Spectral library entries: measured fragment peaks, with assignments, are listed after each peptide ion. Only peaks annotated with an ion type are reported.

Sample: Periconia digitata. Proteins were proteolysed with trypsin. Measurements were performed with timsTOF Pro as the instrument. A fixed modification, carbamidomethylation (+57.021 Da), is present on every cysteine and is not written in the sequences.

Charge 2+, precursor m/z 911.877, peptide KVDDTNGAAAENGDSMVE
1822.7590 / 1.000 <p>
1675.7140 / 0.381 <b17>
1576.6510 / 0.226 <b16>
1445.6080 / 0.169 <b15>
1427.5730 / 0.121 <b15-H2O>
872.4060 / 0.113 <b9>
1022.4070 / 0.111 <y10>
801.3660 / 0.103 <b8>
1558.6150 / 0.095 <b16-H2O>
943.4410 / 0.094 <b10>
951.3600 / 0.081 <y9>
829.8600 / 0.065 <b17-NH3^2+>
1548.6410 / 0.055 <a16>
673.3120 / 0.053 <b6>
880.3330 / 0.051 <y8>
1186.5270 / 0.043 <b12>
559.2720 / 0.036 <b5>
1072.4790 / 0.034 <b11>
730.3410 / 0.033 <b7>
829.3590 / 0.032 <b17-H2O^2+>
780.3130 / 0.030 <b16-NH3^2+>
734.2760 / 0.025 <y7-NH3>
637.2460 / 0.023 <y6>
751.2830 / 0.018 <y7>
378.1680 / 0.017 <y3>
465.1960 / 0.015 <y4>
925.4250 / 0.014 <b10-H2O>
1358.5970 / 0.014 <b14>
343.1970 / 0.014 <b3>
679.7860 / 0.012 <b14^2+>
1093.4310 / 0.011 <y11>
1264.5020 / 0.011 <y13>
1243.5551 / 0.011 <b13>
Estimated confidence: 99%

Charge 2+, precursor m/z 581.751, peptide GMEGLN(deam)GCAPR
675.2780 / 1.000 <y6>
845.3920 / 0.482 <y8>
974.4270 / 0.344 <y9>
788.3630 / 0.107 <y7>
572.7400 / 0.095 <p-H2O^2+>
503.2300 / 0.075 <y4>
343.2070 / 0.060 <y3>
957.4200 / 0.052 <y9-NH3>
488.2150 / 0.050 <b5>
Estimated confidence: 95%